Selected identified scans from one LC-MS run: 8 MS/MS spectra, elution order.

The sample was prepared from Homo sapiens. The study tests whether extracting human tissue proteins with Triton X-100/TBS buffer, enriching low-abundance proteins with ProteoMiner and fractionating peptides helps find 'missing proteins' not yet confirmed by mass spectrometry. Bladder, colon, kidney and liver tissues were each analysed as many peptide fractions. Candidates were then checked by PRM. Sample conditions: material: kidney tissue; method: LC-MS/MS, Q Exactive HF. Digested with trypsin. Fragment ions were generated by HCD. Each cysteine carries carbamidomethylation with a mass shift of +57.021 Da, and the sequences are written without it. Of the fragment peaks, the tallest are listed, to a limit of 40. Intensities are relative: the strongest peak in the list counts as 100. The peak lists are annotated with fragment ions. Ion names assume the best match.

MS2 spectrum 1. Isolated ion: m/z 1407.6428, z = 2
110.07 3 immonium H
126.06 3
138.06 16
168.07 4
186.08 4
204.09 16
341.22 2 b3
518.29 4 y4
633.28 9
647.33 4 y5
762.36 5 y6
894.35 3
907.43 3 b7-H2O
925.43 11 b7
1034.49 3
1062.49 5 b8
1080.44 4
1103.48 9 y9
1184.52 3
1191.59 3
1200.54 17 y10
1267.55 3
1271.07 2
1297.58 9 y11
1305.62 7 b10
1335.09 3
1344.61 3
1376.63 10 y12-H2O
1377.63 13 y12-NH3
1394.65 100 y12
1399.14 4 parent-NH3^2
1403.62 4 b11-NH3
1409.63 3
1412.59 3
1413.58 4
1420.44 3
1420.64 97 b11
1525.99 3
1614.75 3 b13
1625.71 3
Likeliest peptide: VIQWCTHHKDDPPPPEDDENKEK
Match confidence: 99%
Runners-up: none found

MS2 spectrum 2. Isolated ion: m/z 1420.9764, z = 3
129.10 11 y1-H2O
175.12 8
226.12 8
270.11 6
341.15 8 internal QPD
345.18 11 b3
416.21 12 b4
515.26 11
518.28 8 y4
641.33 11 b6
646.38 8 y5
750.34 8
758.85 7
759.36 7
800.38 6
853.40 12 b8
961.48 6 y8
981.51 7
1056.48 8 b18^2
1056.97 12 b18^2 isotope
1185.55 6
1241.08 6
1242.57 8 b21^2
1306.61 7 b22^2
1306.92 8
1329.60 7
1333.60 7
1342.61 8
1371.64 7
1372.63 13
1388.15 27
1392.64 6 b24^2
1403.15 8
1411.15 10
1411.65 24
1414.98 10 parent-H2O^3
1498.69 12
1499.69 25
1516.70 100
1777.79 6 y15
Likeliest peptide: KTDAPQPDVKEEEEEKEEEKDKGDEEEEGEEKLEEK
Match confidence: 90%
Runners-up: none found

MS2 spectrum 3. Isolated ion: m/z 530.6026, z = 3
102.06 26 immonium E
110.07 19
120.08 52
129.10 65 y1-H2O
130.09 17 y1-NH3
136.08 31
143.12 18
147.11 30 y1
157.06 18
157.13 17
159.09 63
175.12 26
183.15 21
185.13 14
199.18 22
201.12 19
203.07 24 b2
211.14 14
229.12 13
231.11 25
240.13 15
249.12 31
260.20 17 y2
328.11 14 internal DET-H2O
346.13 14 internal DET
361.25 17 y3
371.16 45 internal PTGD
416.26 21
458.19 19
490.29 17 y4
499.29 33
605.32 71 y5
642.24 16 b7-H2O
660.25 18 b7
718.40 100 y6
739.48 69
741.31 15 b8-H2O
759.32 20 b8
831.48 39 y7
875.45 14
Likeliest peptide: SDSPTGDVLLDETLK
Match confidence: 99%
Runners-up: none found

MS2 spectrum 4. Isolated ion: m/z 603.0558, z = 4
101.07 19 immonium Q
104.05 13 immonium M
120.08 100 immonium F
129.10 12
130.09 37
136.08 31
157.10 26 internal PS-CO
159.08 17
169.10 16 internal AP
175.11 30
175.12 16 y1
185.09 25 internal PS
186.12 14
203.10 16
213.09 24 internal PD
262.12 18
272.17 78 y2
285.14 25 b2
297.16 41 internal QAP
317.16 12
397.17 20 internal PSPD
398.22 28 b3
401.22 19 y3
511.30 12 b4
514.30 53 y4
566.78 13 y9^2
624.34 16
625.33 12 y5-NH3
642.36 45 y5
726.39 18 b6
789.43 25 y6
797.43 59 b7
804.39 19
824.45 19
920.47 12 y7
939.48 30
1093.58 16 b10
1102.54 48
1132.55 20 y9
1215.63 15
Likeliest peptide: FHILSQAPAQPSPDMFQLEPR
Match confidence: 99%
Runners-up: none found

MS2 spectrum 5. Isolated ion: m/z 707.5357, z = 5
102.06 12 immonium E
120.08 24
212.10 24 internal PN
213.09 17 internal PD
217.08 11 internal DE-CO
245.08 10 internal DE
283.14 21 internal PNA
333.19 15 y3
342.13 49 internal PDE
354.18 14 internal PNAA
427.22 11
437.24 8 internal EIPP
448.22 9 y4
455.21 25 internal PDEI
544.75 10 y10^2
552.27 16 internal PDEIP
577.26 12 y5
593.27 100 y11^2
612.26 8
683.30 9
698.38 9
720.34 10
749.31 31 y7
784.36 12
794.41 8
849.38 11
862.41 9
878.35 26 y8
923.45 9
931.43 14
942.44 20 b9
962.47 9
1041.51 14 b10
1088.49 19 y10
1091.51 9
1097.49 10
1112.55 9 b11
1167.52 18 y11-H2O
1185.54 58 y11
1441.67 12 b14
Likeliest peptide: LGLGIDEDEVAAEEPNAAVPDEIPPLEGDEDASR via the M+1 peak
Match confidence: 90%
Runners-up: none found

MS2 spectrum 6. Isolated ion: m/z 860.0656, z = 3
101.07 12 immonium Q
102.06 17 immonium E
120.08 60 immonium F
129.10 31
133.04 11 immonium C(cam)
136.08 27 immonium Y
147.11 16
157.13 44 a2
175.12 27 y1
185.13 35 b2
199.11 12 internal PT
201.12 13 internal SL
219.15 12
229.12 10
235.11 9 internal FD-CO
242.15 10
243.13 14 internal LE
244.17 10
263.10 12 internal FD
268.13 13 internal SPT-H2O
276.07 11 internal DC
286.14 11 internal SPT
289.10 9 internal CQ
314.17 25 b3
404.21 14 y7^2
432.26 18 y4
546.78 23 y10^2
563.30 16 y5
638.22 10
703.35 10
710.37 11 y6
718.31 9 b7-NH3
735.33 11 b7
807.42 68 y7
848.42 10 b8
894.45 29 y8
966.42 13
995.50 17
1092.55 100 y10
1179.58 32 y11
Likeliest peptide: ALEYSNGIFDCQSPTSPFMGSLR via the M+1 peak
Match confidence: 90%
Runners-up: none found

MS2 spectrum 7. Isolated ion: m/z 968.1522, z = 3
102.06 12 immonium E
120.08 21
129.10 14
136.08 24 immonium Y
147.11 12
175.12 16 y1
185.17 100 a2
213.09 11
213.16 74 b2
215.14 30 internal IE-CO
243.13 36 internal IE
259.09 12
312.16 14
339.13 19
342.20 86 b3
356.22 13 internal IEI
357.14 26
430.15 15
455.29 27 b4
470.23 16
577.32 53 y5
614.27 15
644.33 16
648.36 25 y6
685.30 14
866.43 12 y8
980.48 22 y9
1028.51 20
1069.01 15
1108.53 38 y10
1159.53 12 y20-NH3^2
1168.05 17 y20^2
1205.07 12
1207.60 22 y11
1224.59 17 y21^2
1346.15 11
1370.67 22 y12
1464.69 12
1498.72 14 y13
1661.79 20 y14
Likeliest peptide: VIEILDSQTEIYQYVQNSMAPHPAR
Match confidence: 99%
Runners-up: none found

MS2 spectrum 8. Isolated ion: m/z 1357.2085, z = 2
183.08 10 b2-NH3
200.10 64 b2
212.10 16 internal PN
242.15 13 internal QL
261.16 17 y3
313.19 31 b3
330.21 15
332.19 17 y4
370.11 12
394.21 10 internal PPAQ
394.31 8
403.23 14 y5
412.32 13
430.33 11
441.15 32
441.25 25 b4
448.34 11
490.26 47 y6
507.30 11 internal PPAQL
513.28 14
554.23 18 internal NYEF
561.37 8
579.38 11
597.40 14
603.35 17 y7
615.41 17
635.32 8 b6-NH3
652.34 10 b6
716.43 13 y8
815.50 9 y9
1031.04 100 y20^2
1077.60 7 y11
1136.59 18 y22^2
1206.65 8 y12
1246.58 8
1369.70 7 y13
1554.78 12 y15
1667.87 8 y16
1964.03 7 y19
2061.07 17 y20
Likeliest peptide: AQLQPNPPAQLANYEFDVLISAAGGK via the M+1 peak
Match confidence: 90%
Runners-up: none found